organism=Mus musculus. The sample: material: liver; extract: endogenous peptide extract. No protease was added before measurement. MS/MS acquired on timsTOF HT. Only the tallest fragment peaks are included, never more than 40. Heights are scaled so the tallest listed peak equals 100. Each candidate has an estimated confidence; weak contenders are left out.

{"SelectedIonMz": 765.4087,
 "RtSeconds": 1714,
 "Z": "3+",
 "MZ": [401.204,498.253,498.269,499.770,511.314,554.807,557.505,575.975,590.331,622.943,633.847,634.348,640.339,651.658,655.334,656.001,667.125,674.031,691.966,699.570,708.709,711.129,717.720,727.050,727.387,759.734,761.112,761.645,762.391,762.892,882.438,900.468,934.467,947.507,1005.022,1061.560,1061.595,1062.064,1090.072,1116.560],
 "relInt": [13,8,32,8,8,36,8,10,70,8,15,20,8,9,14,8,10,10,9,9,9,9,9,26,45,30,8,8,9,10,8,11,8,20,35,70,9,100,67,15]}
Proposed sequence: KPREDGAQLLASQEKELDLGP
Certainty: 0.99
Next best: n/a
Formula: C98H164N28O35; Monoisotopic mass: 2293.1914 Da; Mass error: +5.6 ppm; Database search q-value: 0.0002; Protein match: Large ribosomal subunit protein mL65 (Mrps30, Q9D0G0); Protein positions: 422-442; Precursor neutral mass: 2293.204 Da; Order not fixed by the main ion series: K1-Q8, K15-L17
Fragment annotation: y4 = 401.204; y8 = 900.468; b8 = 882.438; b9++ = 498.269; b10++ = 554.807; b11++ = 590.331; b12++ = 633.847; b14++ = 762.391; b17++ = 947.507; b18++ = 1005.022; b19++ = 1061.560; b20++ = 1090.072; prec-NH3+++ = 759.734; b12++ isotope = 634.348; b14++ isotope = 762.892; b19++ isotope = 1062.064